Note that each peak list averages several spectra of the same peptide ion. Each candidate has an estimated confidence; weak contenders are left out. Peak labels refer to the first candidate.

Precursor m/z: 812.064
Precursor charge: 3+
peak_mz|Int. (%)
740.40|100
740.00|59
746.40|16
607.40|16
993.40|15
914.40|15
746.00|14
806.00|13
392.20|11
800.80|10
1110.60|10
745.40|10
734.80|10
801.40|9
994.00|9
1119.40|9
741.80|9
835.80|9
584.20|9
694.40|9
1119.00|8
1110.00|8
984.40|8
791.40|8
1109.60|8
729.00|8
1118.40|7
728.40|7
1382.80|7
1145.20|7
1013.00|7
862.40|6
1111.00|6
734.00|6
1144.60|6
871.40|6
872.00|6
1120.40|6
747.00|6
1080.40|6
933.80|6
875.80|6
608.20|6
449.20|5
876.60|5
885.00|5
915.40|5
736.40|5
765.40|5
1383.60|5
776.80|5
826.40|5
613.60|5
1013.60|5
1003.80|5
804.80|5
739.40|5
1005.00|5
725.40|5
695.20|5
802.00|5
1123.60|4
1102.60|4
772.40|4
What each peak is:
- y3, 392.20
- y4, 449.20
- y6, 607.40
- y7, 694.40
- y8, 765.40
- y18++, 885.00
- y23++, 1119.00
- b14, 1382.80
- b17++, 835.80
- b19++, 914.40
- b24++, 1144.60
- b21++ or b10-NH3, 993.40
Proposed sequence: VVPAADLSEQISTAGTEASGTGNMK (very likely, 90%)
Formula: C100H168N28O40S
Theoretical neutral mass: 2433.1693 Da
Explained intensity: 18%
Order not shown by the fragments: P3-L7, S8-A14, G15-E17, G20-T21, N23-M24

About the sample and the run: Sample from Danio rerio. For these spectra the fragmentation method was CID. MS2 resolution: low (0.5 m/z tolerance).